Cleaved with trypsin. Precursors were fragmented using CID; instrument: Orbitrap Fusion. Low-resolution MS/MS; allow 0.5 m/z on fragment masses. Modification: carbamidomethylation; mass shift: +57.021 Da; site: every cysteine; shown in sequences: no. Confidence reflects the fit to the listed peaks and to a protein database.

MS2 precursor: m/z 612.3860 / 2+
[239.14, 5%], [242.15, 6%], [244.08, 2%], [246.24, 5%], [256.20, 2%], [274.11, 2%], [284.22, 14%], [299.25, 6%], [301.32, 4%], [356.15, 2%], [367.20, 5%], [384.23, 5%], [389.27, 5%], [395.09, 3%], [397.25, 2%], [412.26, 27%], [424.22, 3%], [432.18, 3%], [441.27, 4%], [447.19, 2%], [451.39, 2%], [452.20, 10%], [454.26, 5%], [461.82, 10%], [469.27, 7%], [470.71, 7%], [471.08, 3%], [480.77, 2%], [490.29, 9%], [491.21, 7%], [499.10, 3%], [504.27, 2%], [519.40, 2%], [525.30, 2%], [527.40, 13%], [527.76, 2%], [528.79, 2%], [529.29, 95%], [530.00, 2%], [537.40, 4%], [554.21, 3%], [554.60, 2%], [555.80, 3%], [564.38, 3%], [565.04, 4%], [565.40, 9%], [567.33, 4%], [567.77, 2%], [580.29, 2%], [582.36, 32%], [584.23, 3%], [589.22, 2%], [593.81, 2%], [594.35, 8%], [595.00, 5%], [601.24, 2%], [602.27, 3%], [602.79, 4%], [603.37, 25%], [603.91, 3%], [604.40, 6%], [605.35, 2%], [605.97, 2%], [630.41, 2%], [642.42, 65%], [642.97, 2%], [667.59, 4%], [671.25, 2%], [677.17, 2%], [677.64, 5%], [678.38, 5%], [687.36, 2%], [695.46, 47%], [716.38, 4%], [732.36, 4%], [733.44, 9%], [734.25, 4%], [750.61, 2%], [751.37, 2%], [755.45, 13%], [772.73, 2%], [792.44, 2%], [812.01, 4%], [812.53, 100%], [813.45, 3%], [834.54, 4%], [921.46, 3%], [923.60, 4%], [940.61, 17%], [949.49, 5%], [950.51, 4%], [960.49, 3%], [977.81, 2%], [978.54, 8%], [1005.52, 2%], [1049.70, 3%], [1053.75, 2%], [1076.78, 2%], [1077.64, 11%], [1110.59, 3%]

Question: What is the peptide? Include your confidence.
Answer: LGLQGLLPSVVK (confidence 99%)

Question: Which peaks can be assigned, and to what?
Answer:
y2 246.24
a3 256.20
b3 284.22
a4 384.23
b4 412.26
a5 441.27
b5-NH3 452.20
y9-H2O++ 461.82
b5 469.27
y10++ 527.40
y5 529.29
b6-H2O 564.38
b6-NH3 565.40
b6 582.36
parent-H2O++ 603.37
y6 642.42
b7-NH3 678.38
b7 695.46
y7 755.45
y8 812.53
y8 isotope 813.45
y9-NH3 923.60
y9 940.61
b10-H2O 960.49
b10 978.54
a11 1049.70
b11 1077.64
y11 1110.59